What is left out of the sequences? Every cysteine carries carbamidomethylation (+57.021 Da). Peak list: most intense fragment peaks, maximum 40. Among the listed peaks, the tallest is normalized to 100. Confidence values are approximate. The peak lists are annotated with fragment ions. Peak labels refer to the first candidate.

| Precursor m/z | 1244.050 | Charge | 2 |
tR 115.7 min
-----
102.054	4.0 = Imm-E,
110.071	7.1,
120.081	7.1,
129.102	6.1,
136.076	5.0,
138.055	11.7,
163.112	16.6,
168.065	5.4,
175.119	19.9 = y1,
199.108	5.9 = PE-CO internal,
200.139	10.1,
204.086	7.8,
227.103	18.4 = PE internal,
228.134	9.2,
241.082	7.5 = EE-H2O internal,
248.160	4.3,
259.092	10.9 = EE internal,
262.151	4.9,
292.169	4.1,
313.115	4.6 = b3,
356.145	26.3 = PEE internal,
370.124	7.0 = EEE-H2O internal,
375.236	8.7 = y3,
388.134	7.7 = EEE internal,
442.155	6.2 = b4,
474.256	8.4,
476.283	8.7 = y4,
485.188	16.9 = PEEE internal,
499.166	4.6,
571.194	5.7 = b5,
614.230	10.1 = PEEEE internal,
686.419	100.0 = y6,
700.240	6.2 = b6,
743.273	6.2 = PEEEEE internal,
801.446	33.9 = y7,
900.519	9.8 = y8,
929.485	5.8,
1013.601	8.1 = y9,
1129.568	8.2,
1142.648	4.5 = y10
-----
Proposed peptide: (+43.01)-GDPEEEEEEEEELVDPLTTVR
ID confidence: 0.99
Not ruled out: none
Backbone bonds with an ion: 12 of 20
Neutral mass: 2486.085 Da
Residues the ladder does not order: G1-P3, P16-L17, T19-V20

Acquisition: The sample originates from Homo sapiens. The technique used to fragment the peptides was HCD.